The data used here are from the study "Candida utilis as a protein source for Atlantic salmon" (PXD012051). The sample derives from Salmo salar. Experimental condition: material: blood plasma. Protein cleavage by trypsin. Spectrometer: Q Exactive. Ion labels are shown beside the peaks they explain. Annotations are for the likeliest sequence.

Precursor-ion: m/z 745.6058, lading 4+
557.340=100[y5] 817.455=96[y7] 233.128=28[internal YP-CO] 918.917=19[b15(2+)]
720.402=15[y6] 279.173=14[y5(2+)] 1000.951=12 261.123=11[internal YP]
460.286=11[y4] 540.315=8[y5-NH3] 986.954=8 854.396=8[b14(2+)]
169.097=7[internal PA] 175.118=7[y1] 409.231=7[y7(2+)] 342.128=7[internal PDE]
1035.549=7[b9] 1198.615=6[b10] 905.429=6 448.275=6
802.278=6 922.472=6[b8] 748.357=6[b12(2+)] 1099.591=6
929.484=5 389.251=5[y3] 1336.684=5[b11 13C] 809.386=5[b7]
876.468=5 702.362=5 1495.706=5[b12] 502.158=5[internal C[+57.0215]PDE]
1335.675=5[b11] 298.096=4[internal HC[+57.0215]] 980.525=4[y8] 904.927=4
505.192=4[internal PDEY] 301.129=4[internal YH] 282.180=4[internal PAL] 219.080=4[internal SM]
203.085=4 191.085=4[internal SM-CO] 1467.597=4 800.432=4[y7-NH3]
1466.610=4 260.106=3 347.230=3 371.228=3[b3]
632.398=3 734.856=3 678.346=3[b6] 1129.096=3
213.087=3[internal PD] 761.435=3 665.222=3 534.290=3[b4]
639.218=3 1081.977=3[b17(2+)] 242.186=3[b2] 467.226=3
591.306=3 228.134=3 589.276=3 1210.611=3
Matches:
- KLEYGSMLIYHC[+57.0215]PDEYYPYPALTR: 99%
Modified residues: carbamidomethylation on C12 | Calculated monoisotopic mass: 2978.3983 Da | Mass error: -1.4 ppm | Explained intensity: 80% | Backbone bonds with an ion: 19 of 23 | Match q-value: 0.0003 | Measured neutral mass: 2978.394 Da | Stretches of unproven order: K1-L2, G5-S6, P13-D14, L22-T23